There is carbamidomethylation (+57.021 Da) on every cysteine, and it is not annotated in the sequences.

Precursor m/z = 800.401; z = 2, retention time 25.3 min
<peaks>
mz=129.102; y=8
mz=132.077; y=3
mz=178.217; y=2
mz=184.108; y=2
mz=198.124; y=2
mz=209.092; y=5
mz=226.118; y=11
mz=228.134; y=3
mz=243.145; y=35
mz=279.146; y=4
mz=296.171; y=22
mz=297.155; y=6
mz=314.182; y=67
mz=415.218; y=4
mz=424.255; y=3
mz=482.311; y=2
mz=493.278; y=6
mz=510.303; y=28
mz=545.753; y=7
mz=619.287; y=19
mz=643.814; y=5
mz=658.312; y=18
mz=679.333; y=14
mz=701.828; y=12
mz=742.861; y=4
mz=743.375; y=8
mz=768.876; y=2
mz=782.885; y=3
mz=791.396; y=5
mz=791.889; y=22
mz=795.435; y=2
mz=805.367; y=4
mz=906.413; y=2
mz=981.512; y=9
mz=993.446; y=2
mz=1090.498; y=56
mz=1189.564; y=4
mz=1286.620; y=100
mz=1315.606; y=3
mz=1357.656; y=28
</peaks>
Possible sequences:
  NKAPVPSTWPCSQK 0.99
Mods: only the fixed ones
Elemental formula: C70H110N20O21S
Monoisotopic mass: 1598.7875 Da
Explained intensity: 87%
Order not fixed by the main ion series: P10-K14
Peak annotations:
m/z 129.102: y1-H2O
m/z 226.118: b2-NH3
m/z 243.145: b2
m/z 296.171: b3-H2O
m/z 297.155: b3-NH3
m/z 314.182: b3
m/z 482.311: a5
m/z 493.278: b5-NH3
m/z 510.303: b5
m/z 545.753: y9(2+)
m/z 619.287: y5
m/z 643.814: y11(2+)
m/z 679.333: y12(2+)
m/z 743.375: y13(2+)
m/z 791.396: prec-H2O(2+)
m/z 791.889: prec-NH3(2+)
m/z 795.435: b8
m/z 805.367: y6
m/z 906.413: y7
m/z 981.512: b9
m/z 993.446: y8
m/z 1090.498: y9
m/z 1189.564: y10
m/z 1286.620: y11
m/z 1357.656: y12

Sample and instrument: Experimental condition: run type: standard. Precursors were fragmented using HCD. Source: synthetic peptides.